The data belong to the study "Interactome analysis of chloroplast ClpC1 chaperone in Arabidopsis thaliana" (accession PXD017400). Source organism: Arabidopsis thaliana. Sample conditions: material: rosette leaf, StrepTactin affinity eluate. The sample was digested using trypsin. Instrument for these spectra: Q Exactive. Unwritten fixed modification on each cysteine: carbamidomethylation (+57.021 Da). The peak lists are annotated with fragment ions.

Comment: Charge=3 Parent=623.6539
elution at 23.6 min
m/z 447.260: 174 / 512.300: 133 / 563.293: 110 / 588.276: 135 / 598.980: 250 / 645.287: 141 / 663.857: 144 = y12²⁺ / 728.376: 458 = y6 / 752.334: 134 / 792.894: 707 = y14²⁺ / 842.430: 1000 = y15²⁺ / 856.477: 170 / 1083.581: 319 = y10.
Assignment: GQVEEDKGGIKTDAFFK
ID confidence: very likely
Other candidates: none
Precursor mass error: +4.4 ppm
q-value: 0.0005
Measured neutral mass: 1867.940 Da
Order taken from the database: G1-Q2, D6-K7, G8-K11, T12-K17